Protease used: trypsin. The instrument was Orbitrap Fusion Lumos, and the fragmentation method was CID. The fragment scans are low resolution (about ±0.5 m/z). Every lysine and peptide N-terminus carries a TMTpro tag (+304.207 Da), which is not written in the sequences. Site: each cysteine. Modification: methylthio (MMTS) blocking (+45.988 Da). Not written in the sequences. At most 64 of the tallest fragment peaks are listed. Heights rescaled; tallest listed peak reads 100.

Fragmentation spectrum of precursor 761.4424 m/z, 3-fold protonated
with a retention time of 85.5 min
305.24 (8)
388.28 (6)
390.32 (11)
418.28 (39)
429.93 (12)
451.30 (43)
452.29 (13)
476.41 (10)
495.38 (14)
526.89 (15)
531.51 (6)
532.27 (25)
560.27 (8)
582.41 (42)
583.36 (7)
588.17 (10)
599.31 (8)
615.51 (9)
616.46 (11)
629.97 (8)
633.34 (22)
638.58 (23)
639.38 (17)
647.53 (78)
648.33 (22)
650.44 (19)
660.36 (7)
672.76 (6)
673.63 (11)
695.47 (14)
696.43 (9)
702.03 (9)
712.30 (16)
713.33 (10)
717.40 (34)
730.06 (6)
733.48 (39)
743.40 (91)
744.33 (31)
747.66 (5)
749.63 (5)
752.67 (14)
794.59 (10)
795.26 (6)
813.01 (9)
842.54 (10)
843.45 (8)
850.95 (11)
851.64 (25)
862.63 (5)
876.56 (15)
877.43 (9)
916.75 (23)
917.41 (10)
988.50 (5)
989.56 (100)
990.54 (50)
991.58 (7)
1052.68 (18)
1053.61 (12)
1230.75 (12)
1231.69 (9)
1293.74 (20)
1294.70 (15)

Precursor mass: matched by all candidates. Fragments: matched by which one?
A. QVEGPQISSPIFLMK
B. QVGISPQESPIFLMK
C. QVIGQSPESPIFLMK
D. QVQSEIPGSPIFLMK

(D)
Matched b and y ion counts: 8 for A, 10 for B, 10 for C and 15 for D.

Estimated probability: 99%
Explained peaks: {"y1 +K": 451.30, "y2 +M": 582.41, "y3 +L": 695.47, "y4 +F": 842.54, "y6 +PI": 1052.68, "y6^2": 526.89, "y8^2 +GS": 599.31, "y9 +P": 1293.74, "y9^2": 647.53, "b2 +QV": 532.27, "b3 +Q": 660.36, "b6 +SEI": 989.56, "b9 +PGS": 1230.75, "b12^2 +PIF": 794.59, "b13^2 +L": 850.95, "b14^2 or y14-H2O^2": 916.75, "y1+i": 452.29, "y2+i": 583.36, "b6+i": 990.54, "y6+i": 1053.61, "b9+i": 1231.69, "y9+i": 1294.70}